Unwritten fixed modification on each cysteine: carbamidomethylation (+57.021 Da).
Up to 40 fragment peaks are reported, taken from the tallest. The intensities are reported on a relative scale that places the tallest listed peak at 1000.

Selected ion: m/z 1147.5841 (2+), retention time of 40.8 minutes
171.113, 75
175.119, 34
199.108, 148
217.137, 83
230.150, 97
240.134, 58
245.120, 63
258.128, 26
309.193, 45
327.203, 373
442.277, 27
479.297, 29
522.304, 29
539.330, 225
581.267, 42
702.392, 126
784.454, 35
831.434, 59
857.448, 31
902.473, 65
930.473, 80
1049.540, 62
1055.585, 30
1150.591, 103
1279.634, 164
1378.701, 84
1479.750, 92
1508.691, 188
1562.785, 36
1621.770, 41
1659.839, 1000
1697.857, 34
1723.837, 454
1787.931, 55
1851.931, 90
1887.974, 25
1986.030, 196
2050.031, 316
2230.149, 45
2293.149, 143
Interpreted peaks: 175.119 is y1 +R, 442.277 is y4 +PLG, 539.330 is y5 +P, 702.392 is y6 +Y, 831.434 is y7 +E, 902.473 is y8 +A, 1049.540 is y9 +F, 1150.591 is y10 +T, 1279.634 is y11 +E, 1378.701 is y12 +V, 1479.750 is y13 +T, 1723.837 is y15 +PM(ox), 1851.931 is y16 +K, 2050.031 is y18 +PT, 522.304 is y5-NH3, 1562.785 is y14-CH4SO, 1659.839 is y15-CH4SO, 1787.931 is y16-CH4SO, 1986.030 is y18-CH4SO, 217.137 is a2, 171.113 is int(LG), 199.108 is int(PT), 230.150 is int(TK), 309.193 is int(PTK-H2O), 327.203 is int(PTK)
Peptide call: MIPTKPM(ox)TVETFAEYPPLGR, probability 0.99
Modified residues: oxidation on M7
Calculated monoisotopic mass: 2293.1487 Da
Precursor mass error: +2.2 ppm
Matched intensity: 82%
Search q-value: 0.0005
Stretches of unproven order: M1-I2, P3-T4, P6-M7, P17-G19

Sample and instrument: Recorded for this sample: organism: Physcomitrella patens. Protease for the digest: trypsin. Note that the instrument was Q Exactive.